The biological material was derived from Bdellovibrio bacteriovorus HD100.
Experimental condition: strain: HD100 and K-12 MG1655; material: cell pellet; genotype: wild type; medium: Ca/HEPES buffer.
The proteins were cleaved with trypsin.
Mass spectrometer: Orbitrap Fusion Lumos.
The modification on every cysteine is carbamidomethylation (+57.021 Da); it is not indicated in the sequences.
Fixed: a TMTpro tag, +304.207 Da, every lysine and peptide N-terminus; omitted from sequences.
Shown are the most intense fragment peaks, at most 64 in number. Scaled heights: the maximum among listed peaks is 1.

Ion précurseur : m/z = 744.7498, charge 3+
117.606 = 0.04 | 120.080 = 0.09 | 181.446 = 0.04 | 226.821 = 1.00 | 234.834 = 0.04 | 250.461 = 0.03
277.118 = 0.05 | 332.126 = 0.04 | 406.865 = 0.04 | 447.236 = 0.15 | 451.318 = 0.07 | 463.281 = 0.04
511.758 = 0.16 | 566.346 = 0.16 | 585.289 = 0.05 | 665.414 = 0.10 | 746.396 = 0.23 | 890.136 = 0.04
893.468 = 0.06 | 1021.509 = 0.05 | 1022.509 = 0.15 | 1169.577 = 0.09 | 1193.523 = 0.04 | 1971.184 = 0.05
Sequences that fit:
- GTPADFEFVVSLVDK, confident, 99%
Mods: only the fixed ones
Elemental formula: C91[13C]14H164N18[15N]4O30
Precursor error: -2.6 ppm
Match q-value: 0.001
Organism: Bdellovibrio bacteriovorus
Measured neutral mass: 2231.228 Da
Stretches of unproven order: G1-T2, P3-D5, V9-L12
Annotation: 120.080 [Imm-F], 451.318 [y1], 463.281 [b2], 566.346 [y2], 665.414 [y3], 746.396 [b5], 893.468 [b6], 1022.509 [b7], 1169.577 [b8]